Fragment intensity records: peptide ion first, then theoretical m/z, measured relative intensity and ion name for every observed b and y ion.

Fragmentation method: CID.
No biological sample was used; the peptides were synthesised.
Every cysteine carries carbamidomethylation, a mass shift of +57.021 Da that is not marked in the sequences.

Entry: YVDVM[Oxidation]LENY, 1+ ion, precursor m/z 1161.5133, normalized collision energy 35
866.40 Th / 100 b7,
980.44 Th / 83 b8,
737.35 Th / 50 b6,
685.29 Th / 39 y5,
624.27 Th / 33 b5,
899.38 Th / 18 y7,
784.35 Th / 14 y6,
378.17 Th / 5 b3,
998.45 Th / 4 y8,
538.25 Th / 4 y4,
477.23 Th / 4 b4,
425.17 Th / 2 y3

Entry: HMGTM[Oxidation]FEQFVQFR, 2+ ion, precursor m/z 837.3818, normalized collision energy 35
1405.66 Th / 100 y11,
824.44 Th / 38 y6,
269.11 Th / 35 b2,
450.25 Th / 34 y3,
1100.55 Th / 31 y8,
696.38 Th / 29 y5,
1224.52 Th / 28 b10,
768.85 Th / 27 y12++,
549.31 Th / 21 y4,
953.48 Th / 21 y7,
1536.70 Th / 16 y12,
1247.59 Th / 15 y9,
1125.45 Th / 13 b9,
574.21 Th / 12 b5,
703.33 Th / 12 y11++,
1352.58 Th / 12 b11,
1499.64 Th / 10 b12,
850.32 Th / 10 b7,
322.19 Th / 10 y2,
750.33 Th / 8 b12++,
1348.64 Th / 7 y10,
978.38 Th / 7 b8,
326.13 Th / 7 b3,
721.28 Th / 6 b6,
676.79 Th / 5 b11++,
477.25 Th / 4 y7++,
427.18 Th / 4 b4,
563.23 Th / 3 b9++,
624.30 Th / 3 y9++,
361.14 Th / 3 b6++

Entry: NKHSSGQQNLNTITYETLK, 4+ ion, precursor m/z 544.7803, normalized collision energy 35
754.40 Th / 100 y6,
655.32 Th / 73 b12++,
655.35 Th / 73 y11++,
437.21 Th / 41 b12+++,
508.59 Th / 20 b14+++,
653.35 Th / 15 y5,
711.86 Th / 13 b13++,
377.70 Th / 12 y6++,
491.23 Th / 12 b9++,
604.79 Th / 11 b11++,
434.21 Th / 6 b8++,
434.24 Th / 6 y7++,
867.41 Th / 5 b8,
867.48 Th / 5 y7,
490.29 Th / 4 y4,
403.53 Th / 3 b11+++,
639.64 Th / 3 b17+++,
365.52 Th / 3 b10+++,
327.82 Th / 2 b9+++,
361.24 Th / 2 y3,
688.02 Th / 2 y18+++,
762.38 Th / 2 b14++,
327.18 Th / 2 y5++,
484.77 Th / 2 y8++,
611.29 Th / 1 b6,
467.24 Th / 1 b4,
968.53 Th / 1 y8,
370.18 Th / 1 b7++,
598.33 Th / 1 y10++,
243.15 Th / 1 b2,
719.38 Th / 1 y12++,
677.34 Th / 1 b18+++,
739.35 Th / 1 b7,
547.77 Th / 1 b10++,
380.20 Th / 1 b3,
1082.57 Th / 1 y9,
260.20 Th / 1 y2,
277.64 Th / 1 b5++,
554.27 Th / 1 b5,
306.15 Th / 1 b6++,
783.41 Th / 1 y13++,
185.43 Th / 1 b5+++,
234.12 Th / 1 b4++,
247.12 Th / 1 b7+++,
204.43 Th / 1 b6+++,
156.42 Th / 1 b4+++,
898.95 Th / 1 y16++,
1015.50 Th / 1 b18++,
190.61 Th / 1 b3++,
541.79 Th / 1 y9++,
855.44 Th / 1 y15++,
981.45 Th / 1 b9,
1031.53 Th / 1 y18++,
967.48 Th / 1 y17++,
181.13 Th / 1 y3++,
1195.66 Th / 1 y10

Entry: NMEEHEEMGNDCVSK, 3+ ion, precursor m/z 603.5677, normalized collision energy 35
782.31 Th / 100 y13++,
779.34 Th / 24 y7,
717.78 Th / 15 y12++,
515.68 Th / 12 b8++,
722.31 Th / 9 y6,
234.14 Th / 8 y2,
899.32 Th / 7 b7,
246.09 Th / 7 b2,
738.74 Th / 7 b12++,
910.38 Th / 7 y8,
390.17 Th / 6 y7++,
455.69 Th / 6 y8++,
544.19 Th / 6 b9++,
450.16 Th / 6 b7++,
493.24 Th / 5 y4,
653.26 Th / 5 y11++,
375.13 Th / 5 b3,
831.80 Th / 4 b14++,
658.73 Th / 3 b11++,
847.83 Th / 3 y14++,
641.23 Th / 3 b5,
520.21 Th / 3 y9++,
247.13 Th / 2 y4++,
333.21 Th / 2 y3,
1030.36 Th / 2 b8,
361.66 Th / 2 y6++,
608.27 Th / 2 y5,
770.28 Th / 1 b6,
1087.38 Th / 1 b9,
385.64 Th / 1 b6++,
321.12 Th / 1 b5++,
1039.42 Th / 1 y9,
1201.42 Th / 1 b10,
1168.46 Th / 1 y10

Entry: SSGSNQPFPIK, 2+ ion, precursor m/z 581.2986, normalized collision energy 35
601.37 Th / 100 y5,
357.25 Th / 85 y3,
494.27 Th / 41 y9++,
805.35 Th / 38 b8,
1015.48 Th / 34 b10,
987.53 Th / 26 y9,
561.23 Th / 25 b6,
843.47 Th / 18 y7,
729.43 Th / 14 y6,
930.50 Th / 9 y8,
504.32 Th / 7 y4,
433.17 Th / 5 b5,
537.78 Th / 5 y10++,
319.12 Th / 4 b4,
260.20 Th / 4 y2,
422.24 Th / 3 y7++,
175.07 Th / 3 b2,
301.19 Th / 3 y5++,
902.40 Th / 2 b9,
658.28 Th / 2 b7,
465.76 Th / 2 y8++,
232.09 Th / 1 b3,
1074.56 Th / 1 y10,
365.22 Th / 1 y6++

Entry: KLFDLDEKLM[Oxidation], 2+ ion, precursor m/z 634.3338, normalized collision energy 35
1026.48 Th / 100 y8,
732.39 Th / 88 b6,
536.27 Th / 84 y4,
764.39 Th / 83 y6,
504.28 Th / 79 b4,
551.81 Th / 79 b9++,
989.53 Th / 65 b8,
1102.61 Th / 60 b9,
1139.57 Th / 53 y9,
879.41 Th / 46 y7,
861.44 Th / 44 b7,
651.30 Th / 43 y5,
617.37 Th / 40 b5,
279.14 Th / 34 y2,
407.23 Th / 25 y3,
389.25 Th / 15 b3,
242.19 Th / 15 b2,
570.29 Th / 6 y9++,
495.27 Th / 3 b8++,
513.74 Th / 3 y8++,
326.15 Th / 1 y5++,
440.21 Th / 1 y7++,
382.70 Th / 1 y6++,
431.22 Th / 1 b7++